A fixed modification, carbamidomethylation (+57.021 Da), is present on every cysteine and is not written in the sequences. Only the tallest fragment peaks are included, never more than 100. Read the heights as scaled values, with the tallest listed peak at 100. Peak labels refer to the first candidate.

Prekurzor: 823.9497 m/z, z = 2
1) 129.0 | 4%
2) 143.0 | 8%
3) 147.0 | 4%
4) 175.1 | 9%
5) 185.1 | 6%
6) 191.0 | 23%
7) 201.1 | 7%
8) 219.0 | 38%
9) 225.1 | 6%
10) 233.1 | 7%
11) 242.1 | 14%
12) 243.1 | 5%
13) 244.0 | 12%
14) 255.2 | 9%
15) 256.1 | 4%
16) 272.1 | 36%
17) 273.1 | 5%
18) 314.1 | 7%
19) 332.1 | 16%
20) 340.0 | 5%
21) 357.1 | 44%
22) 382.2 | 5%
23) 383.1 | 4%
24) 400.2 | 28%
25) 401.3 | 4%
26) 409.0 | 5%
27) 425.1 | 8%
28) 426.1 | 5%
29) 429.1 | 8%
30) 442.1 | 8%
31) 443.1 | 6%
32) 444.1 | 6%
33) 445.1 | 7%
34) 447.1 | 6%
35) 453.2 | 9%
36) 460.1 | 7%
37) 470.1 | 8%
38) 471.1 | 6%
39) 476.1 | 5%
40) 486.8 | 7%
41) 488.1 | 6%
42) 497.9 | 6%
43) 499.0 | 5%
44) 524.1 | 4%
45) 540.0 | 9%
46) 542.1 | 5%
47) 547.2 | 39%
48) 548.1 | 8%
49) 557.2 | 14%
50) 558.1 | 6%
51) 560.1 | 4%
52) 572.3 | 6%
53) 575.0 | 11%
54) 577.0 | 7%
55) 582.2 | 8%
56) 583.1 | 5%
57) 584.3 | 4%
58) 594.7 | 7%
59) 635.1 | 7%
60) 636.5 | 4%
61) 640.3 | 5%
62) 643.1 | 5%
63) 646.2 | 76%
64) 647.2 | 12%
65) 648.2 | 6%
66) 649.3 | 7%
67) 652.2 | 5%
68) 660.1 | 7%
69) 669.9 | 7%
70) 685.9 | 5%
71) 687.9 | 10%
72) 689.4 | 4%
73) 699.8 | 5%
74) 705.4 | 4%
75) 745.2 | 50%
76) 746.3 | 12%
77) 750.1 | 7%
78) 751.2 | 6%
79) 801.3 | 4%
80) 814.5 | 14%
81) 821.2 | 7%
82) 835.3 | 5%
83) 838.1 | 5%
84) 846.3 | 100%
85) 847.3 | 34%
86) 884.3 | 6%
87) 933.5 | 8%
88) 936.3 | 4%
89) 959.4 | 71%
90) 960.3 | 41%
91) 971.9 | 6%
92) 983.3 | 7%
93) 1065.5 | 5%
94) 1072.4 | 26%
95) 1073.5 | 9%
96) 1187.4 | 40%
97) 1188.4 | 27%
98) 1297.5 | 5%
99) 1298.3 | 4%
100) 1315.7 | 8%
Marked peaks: y1 at 175.1 | y2 at 272.1 | y3 at 400.2 | y4 at 547.2 | y5 at 646.2 | y6 at 745.2 | y7 at 846.3 | y8 at 959.4 | y9 at 1072.4 | y10 at 1187.4 | y11 at 1315.7 | b2 at 219.0 | b3 at 332.1 | b4 at 460.1 | b5 at 575.0 | b6 at 687.9 | b7 at 801.3 | y11-H2O at 1297.5 | b3-H2O at 314.1 | b4-H2O at 442.1 | b5-H2O at 557.2 | b8-H2O at 884.3 | a2 at 191.0 | a6 at 660.1 | y3 iso1 at 401.3 | y4 iso1 at 548.1 | y5 iso1 at 647.2 | y6 iso1 at 746.3 | y7 iso1 at 847.3 | y8 iso1 at 960.3 | y9 iso1 at 1073.5 | y10 iso1 at 1188.4
Best candidate: SMIQDLLTVVFQPR
Confidence: 99%
PTMs: none | Precursor mass error: -0.8 ppm | Cleavages seen: 12 of 13 | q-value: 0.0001 | Precursor neutral mass: 1645.885 Da | Order not shown by the fragments: S1-M2

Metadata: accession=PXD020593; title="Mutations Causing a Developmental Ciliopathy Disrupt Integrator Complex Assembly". Species listed for the study: Drosophila melanogaster and Homo sapiens. Conditions of this sample: strain: S2. The sample was digested using trypsin. Instrument | Orbitrap Fusion. Fragments were measured at unit resolution, so match them within 0.5 m/z.